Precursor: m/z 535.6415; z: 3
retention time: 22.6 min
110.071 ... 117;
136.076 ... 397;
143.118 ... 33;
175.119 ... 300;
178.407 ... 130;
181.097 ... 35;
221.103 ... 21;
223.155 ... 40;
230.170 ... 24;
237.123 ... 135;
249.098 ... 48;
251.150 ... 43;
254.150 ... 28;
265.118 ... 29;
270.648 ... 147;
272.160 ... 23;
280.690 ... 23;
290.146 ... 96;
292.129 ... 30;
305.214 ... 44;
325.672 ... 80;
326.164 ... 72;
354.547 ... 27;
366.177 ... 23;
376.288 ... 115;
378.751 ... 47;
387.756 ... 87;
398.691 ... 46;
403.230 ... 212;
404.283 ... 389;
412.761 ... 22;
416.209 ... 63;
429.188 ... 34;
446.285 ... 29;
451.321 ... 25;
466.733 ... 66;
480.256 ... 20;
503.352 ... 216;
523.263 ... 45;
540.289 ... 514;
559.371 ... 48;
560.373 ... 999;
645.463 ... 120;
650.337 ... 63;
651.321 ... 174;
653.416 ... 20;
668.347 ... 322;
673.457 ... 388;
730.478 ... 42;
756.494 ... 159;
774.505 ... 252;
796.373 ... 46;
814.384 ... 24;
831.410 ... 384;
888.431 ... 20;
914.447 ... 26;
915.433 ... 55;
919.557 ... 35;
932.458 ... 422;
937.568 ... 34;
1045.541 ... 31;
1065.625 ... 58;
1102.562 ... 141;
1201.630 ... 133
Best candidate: [TMTpro]-VVGITYQHIDR (confident, 99%)
PTMs: a TMTpro tag on the N-terminus; Error: +1.2 ppm; Intensity explained: 90%; Source protein: Eukaryotic translation initiation factor 3 subunit K (EIF3K, Q9UBQ5); Residues: 145-155; Observed mass: 1603.903 Da
Marked peaks:
mz,ion
175.119,y1
290.146,y2
403.230,y3
540.289,y4
270.648,y4++
668.347,y5
831.410,y6
416.209,y6++
932.458,y7
466.733,y7++
1045.541,y8
1102.562,y9
1201.630,y10
404.283,b1
503.352,b2
560.373,b3
673.457,b4
774.505,b5
937.568,b6
1065.625,b7
523.263,y4-NH3
650.337,y5-H2O
651.321,y5-NH3
325.672,y5-H2O++
326.164,y5-NH3++
814.384,y6-NH3
914.447,y7-H2O
915.433,y7-NH3
756.494,b5-H2O
919.557,b6-H2O
376.288,a1
645.463,a4
223.155,internal HI-CO
237.123,internal TY-CO
251.150,internal HI
254.150,internal GIT-H2O
265.118,internal TY
272.160,internal GIT
292.129,internal YQ
366.177,internal HID
429.188,internal YQH
110.071,Imm-H
136.076,Imm-Y
305.214,tag ion

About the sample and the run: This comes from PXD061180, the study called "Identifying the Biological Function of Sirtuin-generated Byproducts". The biological material was derived from Homo sapiens. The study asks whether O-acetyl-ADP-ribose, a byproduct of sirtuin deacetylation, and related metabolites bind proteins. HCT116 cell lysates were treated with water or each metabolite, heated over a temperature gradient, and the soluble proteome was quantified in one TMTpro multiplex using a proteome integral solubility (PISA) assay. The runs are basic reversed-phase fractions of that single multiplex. Protease for the digest: trypsin. Peptides were fragmented with HCD and the spectra were recorded on Orbitrap Fusion Lumos.